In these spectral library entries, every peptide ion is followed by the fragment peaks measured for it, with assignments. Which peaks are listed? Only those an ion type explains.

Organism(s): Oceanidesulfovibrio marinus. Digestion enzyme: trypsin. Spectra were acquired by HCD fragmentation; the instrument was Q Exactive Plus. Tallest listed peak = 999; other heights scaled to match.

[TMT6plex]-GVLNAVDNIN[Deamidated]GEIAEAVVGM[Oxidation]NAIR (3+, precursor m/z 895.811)
102.055   70 [Imm-E]
175.119   439 [y1]
230.170   524 [intact tag]
272.124   158 [AEA internal]
288.202   141 [y2]
302.098   619 [N[Deamidated]GE internal]
314.170   123 [EIA internal]
359.240   72 [y3]
371.192   70 [GEIA internal]
386.259   191 [b2]
415.181   231 [IN[Deamidated]GE internal]
473.282   122 [y4]
499.344   218 [b3]
613.339   421 [y6-64]
613.387   257 [b4]
620.315   121 [y5]
677.339   756 [y6]
684.423   729 [b5]
712.409   321 [y7-64]
776.407   646 [y7]
783.491   680 [b6]
811.474   194 [y8-64]
875.474   286 [y8]
882.516   235 [y9-64]
898.518   476 [b7]
946.512   358 [y9]
1011.556   235 [y10-64]
1012.561   999 [b8]
1075.556   298 [y10]
1082.591   318 [y11-64]
1125.645   674 [b9]
1146.592   437 [y11]
1195.682   133 [y12-64]
1259.679   152 [y12]
1426.729   208 [b12]
1496.768   136 [y15-64]
1560.761   124 [y15]
Assignment confidence: 90%

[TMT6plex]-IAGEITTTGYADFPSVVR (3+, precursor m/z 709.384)
102.055   33 [Imm-E]
120.081   271 [Imm-F]
136.076   999 [Imm-Y]
141.066   42 [TG-18 internal]
157.097   60 [PS-28 internal]
159.076   57 [TG internal]
167.081   183 [PS-18 internal]
175.107   53 [TT-28 internal]
175.119   271 [y1]
185.092   318 [PS internal]
187.071   43 [GE internal]
193.097   133 [GY-28 internal]
203.103   60 [TT internal]
207.112   68 [YA-28 internal]
221.092   108 [GY internal]
230.170   125 [intact tag]
235.107   58 [YA internal]
257.160   39 [y2-17]
266.149   36 [PSV-18 internal]
274.187   87 [y2]
279.173   63 [y5^2]
284.160   51 [PSV internal]
315.259   41 [a1]
322.138   53 [TGY internal]
343.253   118 [b1]
350.133   71 [YAD internal]
383.226   31 [PSVV internal]
407.155   34 [GYAD internal]
414.290   74 [b2]
460.287   67 [y4]
471.313   64 [b3]
540.312   67 [y5-17]
557.340   688 [y5]
572.360   48 [a4]
600.355   986 [b4]
685.442   66 [a5]
687.383   33 [y6-17]
704.408   939 [y6]
713.438   692 [b5]
796.476   158 [b6-18]
814.486   361 [b6]
819.435   533 [y7]
890.472   474 [y8]
897.524   138 [b7-18]
915.534   106 [b7]
998.568   40 [b8-18]
1016.582   43 [b8]
1053.534   209 [y9]
1055.599   71 [b9-18]
1073.601   196 [b9]
1110.557   372 [y10]
1211.603   120 [y11]
1312.648   41 [y12]
1422.725   31 [b12]
Assignment confidence: 99%

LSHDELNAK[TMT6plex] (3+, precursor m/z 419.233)
102.055   56 [Imm-E]
110.071   242 [Imm-H]
173.128   36 [a2]
224.160   58 [y2^2]
230.170   316 [intact tag]
291.629   43 [b5^2]
320.170   24 [b3-18]
338.180   78 [b3]
340.124   89 [SHD internal]
364.124   30 [HDE-18 internal]
376.275   999 [y1]
382.134   80 [HDE internal]
447.312   604 [y2]
453.208   127 [b4]
469.168   129 [SHDE internal]
495.220   35 [HDEL internal]
519.773   28 [y7-17^2]
544.328   489 [y3-17]
561.355   233 [y3]
563.290   61 [y8-17^2]
564.240   80 [b5-18]
582.251   367 [b5]
657.411   39 [y4-17]
667.339   26 [a6]
677.326   23 [b6-18]
695.333   110 [b6]
809.375   40 [b7]
901.483   33 [y6-17]
Assignment confidence: 99%

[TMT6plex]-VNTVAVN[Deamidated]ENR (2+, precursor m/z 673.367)
112.087   57 [Imm-R-17]
157.108   25 [y1-18]
158.092   76 [y1-17]
175.119   370 [y1]
230.170   515 [intact tag]
245.078   36 [N[Deamidated]E internal]
272.135   189 [y2-17]
289.161   879 [y2]
301.243   198 [a1]
329.238   381 [b1]
400.193   45 [y3-18]
401.179   85 [y3-17]
418.204   999 [y3]
443.281   124 [b2]
515.219   50 [y4-18]
516.206   42 [y4-17]
516.336   57 [a3]
533.230   245 [y4]
544.328   167 [b3]
615.401   111 [a4]
625.392   26 [b4-18]
632.299   30 [y5]
643.396   277 [b4]
664.364   245 [p-18^2]
664.859   269 [p-17^2]
703.340   73 [y6]
714.435   337 [b5]
802.408   52 [y7]
813.503   279 [b6]
885.444   25 [y8-18]
903.455   61 [y8]
928.529   450 [b7]
1000.471   48 [y9-17]
1017.500   236 [y9]
1057.575   144 [b8]
1171.604   52 [b9]
Assignment confidence: 99%